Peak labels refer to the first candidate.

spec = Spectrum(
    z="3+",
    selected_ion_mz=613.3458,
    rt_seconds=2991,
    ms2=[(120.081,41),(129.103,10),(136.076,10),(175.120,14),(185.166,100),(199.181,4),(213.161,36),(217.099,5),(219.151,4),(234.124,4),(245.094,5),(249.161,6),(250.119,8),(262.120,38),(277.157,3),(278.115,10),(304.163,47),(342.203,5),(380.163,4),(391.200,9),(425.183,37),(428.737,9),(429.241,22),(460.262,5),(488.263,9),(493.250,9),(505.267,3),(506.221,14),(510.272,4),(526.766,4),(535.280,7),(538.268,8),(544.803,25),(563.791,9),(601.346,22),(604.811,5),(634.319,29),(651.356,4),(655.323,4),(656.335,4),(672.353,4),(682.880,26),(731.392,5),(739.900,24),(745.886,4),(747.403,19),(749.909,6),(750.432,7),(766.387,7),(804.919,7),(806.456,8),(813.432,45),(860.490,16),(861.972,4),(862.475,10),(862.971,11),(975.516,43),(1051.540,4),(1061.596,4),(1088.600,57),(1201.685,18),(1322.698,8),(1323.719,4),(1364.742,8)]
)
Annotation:
m/z 175.120: y1+ +R
m/z 304.163: y2+ +E
m/z 506.221: y4+ +SD
m/z 634.319: y5+ +K
m/z 747.403: y6+ +I
m/z 860.490: y7+ +L
m/z 975.516: y8+ +D
m/z 488.263: y8++
m/z 1088.600: y9+ +I
m/z 544.803: y9++
m/z 1201.685: y10+ +I
m/z 601.346: y10++
m/z 1364.742: y11+ +Y
m/z 682.880: y11++
m/z 739.900: y12++ +N
m/z 813.432: y13++ +F
m/z 862.971: y14++ +V
m/z 213.161: b2+ +LV
m/z 731.392: y12-NH3++
m/z 804.919: y13-NH3++
m/z 185.166: a2+
m/z 234.124: FN-CO internal
m/z 249.161: YI-CO internal
m/z 250.119: NY-CO internal
m/z 262.120: FN internal
m/z 277.157: YI internal
m/z 278.115: NY internal
m/z 342.203: IID internal
m/z 391.200: NYI internal
m/z 425.183: FNY internal
m/z 505.267: YIID internal
m/z 538.268: FNYI internal
m/z 120.081: immonium F
m/z 136.076: immonium Y
Call: LVFNYIIDLIKSDER
Est. probability: 99%
Also possible: none
Modifications: none
Molecular formula: C85H136N20O25
Precursor error: +9.3 ppm
Share of listed intensity explained: 80%
Bond coverage: 13 of 14
Protein: Exosome subunit (MMP0300, Q6M0H1)
Order not fixed by the main ion series: S12-D13

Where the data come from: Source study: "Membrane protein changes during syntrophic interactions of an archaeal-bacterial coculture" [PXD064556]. Species listed for the study: Nitratidesulfovibrio vulgaris str. Hildenborough and Methanococcus maripaludis S2. Sample conditions: material: whole cells; medium: CCMA medium, anaerobic, 37 °C; time: stationary phase. Digest: trypsin. Spectra were recorded on Orbitrap Exploris 480 using HCD fragmentation.